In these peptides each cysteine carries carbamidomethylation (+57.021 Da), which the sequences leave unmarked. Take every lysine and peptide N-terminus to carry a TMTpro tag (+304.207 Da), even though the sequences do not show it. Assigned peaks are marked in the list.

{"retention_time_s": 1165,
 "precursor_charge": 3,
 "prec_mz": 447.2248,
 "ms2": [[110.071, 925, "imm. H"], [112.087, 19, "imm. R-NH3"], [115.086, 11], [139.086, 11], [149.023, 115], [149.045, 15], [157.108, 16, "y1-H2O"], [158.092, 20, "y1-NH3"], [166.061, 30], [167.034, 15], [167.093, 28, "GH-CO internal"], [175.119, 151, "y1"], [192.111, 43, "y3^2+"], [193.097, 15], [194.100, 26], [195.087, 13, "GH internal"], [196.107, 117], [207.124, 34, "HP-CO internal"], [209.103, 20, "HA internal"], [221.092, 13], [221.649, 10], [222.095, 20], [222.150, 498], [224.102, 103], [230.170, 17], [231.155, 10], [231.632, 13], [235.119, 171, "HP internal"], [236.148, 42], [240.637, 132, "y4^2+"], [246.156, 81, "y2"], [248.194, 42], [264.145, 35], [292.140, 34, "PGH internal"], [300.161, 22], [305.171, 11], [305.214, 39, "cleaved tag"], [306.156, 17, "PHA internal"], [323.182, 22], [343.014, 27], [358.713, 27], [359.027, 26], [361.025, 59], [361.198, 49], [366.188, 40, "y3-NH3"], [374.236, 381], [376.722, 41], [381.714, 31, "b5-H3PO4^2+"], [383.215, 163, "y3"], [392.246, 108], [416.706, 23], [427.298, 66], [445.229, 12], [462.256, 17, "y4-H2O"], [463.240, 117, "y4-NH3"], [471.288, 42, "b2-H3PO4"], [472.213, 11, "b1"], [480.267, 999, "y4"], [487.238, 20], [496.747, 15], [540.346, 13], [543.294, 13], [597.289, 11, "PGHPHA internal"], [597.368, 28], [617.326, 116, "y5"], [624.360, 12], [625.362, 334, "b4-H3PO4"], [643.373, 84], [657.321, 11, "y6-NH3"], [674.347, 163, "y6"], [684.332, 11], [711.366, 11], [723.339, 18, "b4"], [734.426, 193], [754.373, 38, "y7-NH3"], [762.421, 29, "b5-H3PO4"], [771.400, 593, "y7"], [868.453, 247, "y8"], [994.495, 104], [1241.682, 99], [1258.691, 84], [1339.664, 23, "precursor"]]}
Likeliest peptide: S[Phospho]PPGHPHAR
Estimated confidence: 99%
Intensity explained: 64%
Bond coverage: 8 of 8
Residues whose order the peaks leave open: none

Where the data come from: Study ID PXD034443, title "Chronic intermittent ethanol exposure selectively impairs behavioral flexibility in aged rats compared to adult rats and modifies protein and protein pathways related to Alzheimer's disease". Sample: Rattus norvegicus. Sample details: material: hippocampus; time: young adult (8 weeks old at start); extract: phosphopeptide enrichment; tmt mix: ethanol gavage and water gavage rats; fraction: 3. Protein digestion was performed with trypsin. The measurements were made on Q Exactive HF.